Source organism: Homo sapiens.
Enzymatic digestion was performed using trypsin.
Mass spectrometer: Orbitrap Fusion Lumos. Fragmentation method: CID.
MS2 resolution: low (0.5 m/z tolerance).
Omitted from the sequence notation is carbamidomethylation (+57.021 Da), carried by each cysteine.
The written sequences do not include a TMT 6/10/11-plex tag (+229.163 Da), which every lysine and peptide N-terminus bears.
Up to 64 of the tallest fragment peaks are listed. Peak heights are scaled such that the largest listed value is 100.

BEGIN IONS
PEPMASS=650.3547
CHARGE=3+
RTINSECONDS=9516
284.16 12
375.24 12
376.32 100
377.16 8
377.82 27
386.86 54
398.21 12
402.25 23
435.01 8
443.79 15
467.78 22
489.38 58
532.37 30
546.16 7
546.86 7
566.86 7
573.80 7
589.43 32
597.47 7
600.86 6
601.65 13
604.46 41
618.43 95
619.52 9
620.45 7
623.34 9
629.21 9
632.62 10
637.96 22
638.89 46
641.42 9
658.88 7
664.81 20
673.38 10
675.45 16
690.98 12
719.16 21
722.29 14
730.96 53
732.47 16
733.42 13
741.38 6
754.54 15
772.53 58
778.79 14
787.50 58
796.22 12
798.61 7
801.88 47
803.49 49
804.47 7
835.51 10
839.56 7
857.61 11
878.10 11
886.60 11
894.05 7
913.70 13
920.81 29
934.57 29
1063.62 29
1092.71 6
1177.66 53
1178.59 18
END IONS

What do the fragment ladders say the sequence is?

The precursor ion at m/z 650.3547 carries charge 3+, so its neutral mass is 1948.042 Da.

With water plus a proton (19.018) as the starting point, the y ladder from the C-terminus reads:
y1 376.32: +357.30 = K(+229.16)
y2 489.38: +113.06 = L/I
y3 604.46: +115.08 = D
y4 675.45: +70.99 = A
y5 772.53: +97.08 = P
y6 886.60: +114.07 = N
From the last y ion to the intact peptide (MH+): 1062.45 = residues left unassigned

Reading the b ions from the N-terminus, with a proton (1.007) as the start:
b(n) 732.47: +731.46 = residues left unassigned
b(n) 803.49: +71.02 = A
b(n) 934.57: +131.08 = M
b(n) 1063.62: +129.05 = E
b(n) 1177.66: +114.04 = N

Sequence with mass gaps: (731.46 Da)AMENPADLK. I and L are not distinguished.

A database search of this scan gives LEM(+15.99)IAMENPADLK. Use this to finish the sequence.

The gap of 731.46 is (+229.16)-LEM(+15.99)I, calculated 731.409.
Peptide mass: 1948.042 Da (calculated).

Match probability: 0.99
Peak assignments: y1 376.32 | y1 isotope 377.16 | y5++ 386.86 | y6-H2O++ 435.01 | y6++ 443.79 | b6++ 467.78 | y2 489.38 | b7++ 532.37 | y8++ 573.80 | b8++ 589.43 | y3 604.46 | b9++ 637.96 | b10++ 673.38 | y4 675.45 | b11++ 730.96 | b4 732.47 | y5-H2O 754.54 | y5 772.53 | b12++ 787.50 | b5 803.49 | b5 isotope 804.47 | y6 886.60 | b6 934.57 | b7 1063.62 | b8 1177.66 | b8 isotope 1178.59